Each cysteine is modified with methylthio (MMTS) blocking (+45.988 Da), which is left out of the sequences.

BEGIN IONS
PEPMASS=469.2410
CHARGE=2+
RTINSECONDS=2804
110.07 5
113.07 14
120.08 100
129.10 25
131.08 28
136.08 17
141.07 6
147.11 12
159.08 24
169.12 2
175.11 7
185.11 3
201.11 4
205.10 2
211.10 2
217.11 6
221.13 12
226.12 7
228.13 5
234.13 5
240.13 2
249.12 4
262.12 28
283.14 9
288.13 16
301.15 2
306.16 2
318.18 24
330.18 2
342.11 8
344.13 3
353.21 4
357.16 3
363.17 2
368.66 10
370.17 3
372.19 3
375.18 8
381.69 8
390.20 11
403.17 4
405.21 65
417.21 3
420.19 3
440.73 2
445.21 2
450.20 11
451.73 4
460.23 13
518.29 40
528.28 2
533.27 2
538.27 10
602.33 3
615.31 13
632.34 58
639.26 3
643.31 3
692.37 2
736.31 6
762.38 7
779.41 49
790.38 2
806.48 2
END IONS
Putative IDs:
- GTFNLSGNK (confidence 99%)
Modified residues: none | Chemical formula: C40H64N12O14 | Theoretical neutral mass: 936.4665 Da | Precursor mass error: +1.0 ppm | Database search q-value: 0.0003 | Taxon: Heligmosomoides polygyrus | Measured neutral mass: 936.467 Da | Stretches of unproven order: G7-K9
Annotated peaks: imm F = 120.08; y4 = 405.21; y6 = 632.34; y7 = 779.41; y5 = 518.29; a2 = 131.08; int(FN) = 262.12; y1-H2O = 129.10; y3 = 318.18; b2 = 159.08; b3-H2O = 288.13; p-H2O++ = 460.23; y6-NH3 = 615.31; int(TF-CO) = 221.13; y7++ = 390.20; y7-NH3++ = 381.69; y7-NH3 = 762.38; int(TF) = 249.12; b4 = 420.19; int(NLSG) = 372.19; y3-NH3 = 301.15; b5 = 533.27; y8++ = 440.73; int(TFN) = 363.17

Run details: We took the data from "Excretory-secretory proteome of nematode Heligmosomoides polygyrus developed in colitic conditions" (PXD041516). The sample was sourced from Heligmosomoides polygyrus bakeri. Sample details: material: excretory-secretory products; time: L4 stage (6 days post infection). The enzyme used for digestion was trypsin. Data acquired on LTQ Orbitrap Elite.